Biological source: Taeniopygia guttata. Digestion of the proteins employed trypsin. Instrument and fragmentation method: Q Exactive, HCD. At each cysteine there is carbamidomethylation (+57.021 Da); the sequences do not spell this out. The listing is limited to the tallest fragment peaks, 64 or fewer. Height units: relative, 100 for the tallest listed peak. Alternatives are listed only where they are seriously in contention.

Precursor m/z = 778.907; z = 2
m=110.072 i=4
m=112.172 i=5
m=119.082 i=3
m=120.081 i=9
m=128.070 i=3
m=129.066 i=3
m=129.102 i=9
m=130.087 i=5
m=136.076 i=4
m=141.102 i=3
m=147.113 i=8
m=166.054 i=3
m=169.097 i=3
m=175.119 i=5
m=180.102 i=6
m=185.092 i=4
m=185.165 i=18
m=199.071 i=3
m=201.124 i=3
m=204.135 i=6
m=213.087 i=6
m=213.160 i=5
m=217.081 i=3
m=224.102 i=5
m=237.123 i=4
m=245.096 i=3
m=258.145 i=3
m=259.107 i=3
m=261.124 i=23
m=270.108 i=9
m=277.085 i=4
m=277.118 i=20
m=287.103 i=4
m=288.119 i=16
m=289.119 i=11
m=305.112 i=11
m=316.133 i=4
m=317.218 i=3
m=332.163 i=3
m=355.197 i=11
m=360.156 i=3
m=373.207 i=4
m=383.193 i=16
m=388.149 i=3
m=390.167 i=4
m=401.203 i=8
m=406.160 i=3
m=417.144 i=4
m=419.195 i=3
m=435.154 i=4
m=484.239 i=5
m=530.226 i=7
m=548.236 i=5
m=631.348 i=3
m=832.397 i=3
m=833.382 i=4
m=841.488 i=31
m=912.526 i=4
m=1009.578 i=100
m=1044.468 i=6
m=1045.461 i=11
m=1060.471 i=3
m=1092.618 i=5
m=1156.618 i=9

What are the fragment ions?
y1 +R (175.119), y6 (631.348), y8 +PL (841.488), y9 +A (912.526), y10 +P (1009.578), y11 +M[Oxidation] (1156.618), b2 +ES (217.081), b3 +A (288.119), b4 +L (401.203), b5 +M[Oxidation] (548.236), y11-CH4SO (1092.618), b2-H2O (199.071), b3-H2O (270.108), b4-H2O (383.193), b5-CH4SO (484.239), b5-H2O (530.226), a4 (373.207), internal PA-CO (141.102), internal PA (169.097), internal LS (201.124), internal M[Oxidation]P (245.096), internal LM[Oxidation] (261.124), internal M[Oxidation]PA (316.133), internal ALM[Oxidation] (332.163), internal SALM[Oxidation] (419.195)

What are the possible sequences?
ESALM[Oxidation]PAPLGQALSR [99%]

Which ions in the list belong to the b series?
b2, b3, b4 and b5.

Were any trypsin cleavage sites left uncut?
Missed sites: 0.